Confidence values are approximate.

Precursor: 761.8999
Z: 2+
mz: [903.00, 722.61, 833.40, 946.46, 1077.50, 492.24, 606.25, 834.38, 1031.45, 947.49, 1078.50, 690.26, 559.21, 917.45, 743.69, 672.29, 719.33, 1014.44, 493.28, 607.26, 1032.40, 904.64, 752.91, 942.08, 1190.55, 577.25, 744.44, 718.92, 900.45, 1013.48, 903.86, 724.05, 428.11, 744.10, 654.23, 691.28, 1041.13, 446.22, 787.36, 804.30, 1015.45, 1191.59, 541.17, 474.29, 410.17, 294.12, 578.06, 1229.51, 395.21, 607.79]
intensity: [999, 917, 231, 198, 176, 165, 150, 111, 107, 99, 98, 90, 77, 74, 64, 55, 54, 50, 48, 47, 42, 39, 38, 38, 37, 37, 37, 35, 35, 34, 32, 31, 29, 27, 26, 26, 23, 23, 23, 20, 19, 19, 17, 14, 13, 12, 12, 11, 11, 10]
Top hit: SSGTLMINLNPTFK (99%)
Modified residues: none
Calculated mass: 1521.7861 Da
Error: -0.6 ppm
Backbone bonds with an ion: 9 of 13
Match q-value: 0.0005
Protein match: General transcription and DNA repair factor IIH subunit TFB2 (TFB2, Q02939)
Species: Saccharomyces cerevisiae
Neutral mass: 1521.785 Da
Order taken from the database: S1-T4, F13-K14
Fragment annotation:
294.12,y2
395.21,y3
428.11,b5-H2O
446.22,b5
492.24,y4
493.28,y4 iso1
559.21,b6-H2O
577.25,b6
578.06,b6 iso1
606.25,y5
607.26,y5 iso1
672.29,b7-H2O
690.26,b7
691.28,b7 iso1
719.33,y6
752.91,p-H2O++
787.36,b8-NH3
804.30,b8
833.40,y7
834.38,y7 iso1
900.45,b9-NH3
917.45,b9
946.46,y8
947.49,y8 iso1
1013.48,b10-H2O
1014.44,b10-NH3
1015.45,b10-NH3 iso1
1031.45,b10
1032.40,b10 iso1
1077.50,y9
1078.50,y9 iso1
1190.55,y10
1191.59,y10 iso1
1229.51,b12

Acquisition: The sample was obtained from Saccharomyces cerevisiae. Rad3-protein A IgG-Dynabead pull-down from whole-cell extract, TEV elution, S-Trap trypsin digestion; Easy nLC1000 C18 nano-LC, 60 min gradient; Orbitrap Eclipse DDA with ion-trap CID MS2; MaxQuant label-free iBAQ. Sample conditions: material: Rad3-protein A immunoprecipitate (TFIIH) from whole-cell extract; medium: CSM minus leucine; extract: IgG pull-down, TEV elution, trypsin digest. Digestion of the proteins employed trypsin. Acquisition was done on Orbitrap Eclipse. The fragment scans are low resolution (about ±0.5 m/z).